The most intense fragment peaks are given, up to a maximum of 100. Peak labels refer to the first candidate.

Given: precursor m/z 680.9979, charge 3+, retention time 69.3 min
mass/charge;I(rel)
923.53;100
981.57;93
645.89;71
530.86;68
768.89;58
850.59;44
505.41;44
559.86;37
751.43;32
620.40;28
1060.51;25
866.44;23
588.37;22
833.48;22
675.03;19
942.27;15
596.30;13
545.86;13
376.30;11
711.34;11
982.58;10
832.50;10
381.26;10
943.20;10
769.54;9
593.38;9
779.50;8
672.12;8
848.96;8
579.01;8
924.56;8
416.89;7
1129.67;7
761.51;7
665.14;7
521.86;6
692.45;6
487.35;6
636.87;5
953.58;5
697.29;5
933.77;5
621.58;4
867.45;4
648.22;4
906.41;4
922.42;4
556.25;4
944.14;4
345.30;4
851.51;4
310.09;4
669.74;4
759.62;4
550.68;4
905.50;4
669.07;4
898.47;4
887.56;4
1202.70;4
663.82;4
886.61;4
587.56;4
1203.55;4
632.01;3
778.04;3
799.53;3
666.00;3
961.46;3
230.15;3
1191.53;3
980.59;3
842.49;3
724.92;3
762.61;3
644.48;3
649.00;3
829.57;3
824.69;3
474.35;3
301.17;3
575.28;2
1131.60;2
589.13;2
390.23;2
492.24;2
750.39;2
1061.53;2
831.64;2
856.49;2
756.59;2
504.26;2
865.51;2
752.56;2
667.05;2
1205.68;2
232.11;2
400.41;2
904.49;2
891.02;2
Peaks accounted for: {"y1 +K[+229.1629]": 376.30, "y2 +Q[+0.9840]": 505.41, "y3 +D": 620.40, "y4 +M": 751.43, "y5 +D": 866.44, "y6 +G": 923.53, "y7 +H": 1060.51, "y7^2": 530.86, "y8 +M": 1191.53, "y8^2": 596.30, "y11^2 +VSA": 724.92, "y13^2 +FT": 848.96, "b1 +[+229.1629]-D": 345.30, "b2 +F": 492.24, "b3 +T": 593.38, "b4 +V": 692.45, "b5 +S": 779.50, "b6 +A": 850.59, "b7 +M": 981.57, "b8^2 +H": 559.86, "b9^2 +G": 588.37, "b10^2 +D": 645.89, "b11^2 +M": 711.34, "b12^2 +D": 768.89, "b13^2 +Q[+0.9840]": 833.48, "y2-18": 487.35, "y6-18": 905.50, "y6-17": 906.41, "b6-18": 832.50, "y3 13C": 621.58, "y4 13C": 752.56, "b6 13C": 851.51, "y5 13C": 867.45, "y6 13C": 924.56, "b7 13C": 982.58, "y7 13C": 1061.53}
Possible peptides:
1. [+229.1629]-DFTVSAMHGDMDQ[+0.9840]K[+229.1629] | near certain, 99%
Modifications: a TMT 6/10/11-plex tag on the N-terminus, deamidation on Q13 and a TMT 6/10/11-plex tag on K14
Chemical formula: C81[13C]8H139N19[15N]2O29S2
Error: +1.0 ppm
Matched intensity: 74%
Backbone bonds with an ion: 13 of 13
From protein: Eukaryotic initiation factor 4A-I (EIF4A1, P60842)
Protein positions: 296-309
Observed mass: 2039.972 Da
Order not fixed by the main ion series: none

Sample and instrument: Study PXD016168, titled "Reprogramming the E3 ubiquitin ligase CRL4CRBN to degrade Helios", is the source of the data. Species of origin: Homo sapiens. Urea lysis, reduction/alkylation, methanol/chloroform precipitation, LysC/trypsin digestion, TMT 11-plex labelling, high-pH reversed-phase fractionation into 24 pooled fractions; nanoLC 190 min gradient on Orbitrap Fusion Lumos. Sample details: run type: fraction series; strain: Jurkat; material: cells; health: T-cell acute lymphoblastic leukemia cell line; time: 4 hours; tmt channels: vehicle (DMSO) x3, ALV1 1 µM, ALV2 1 µM; fraction: 11. Proteins were proteolysed with trypsin. Spectra were acquired by CID fragmentation; the instrument was Orbitrap Fusion Lumos. The fragment scans are low resolution (about ±0.5 m/z).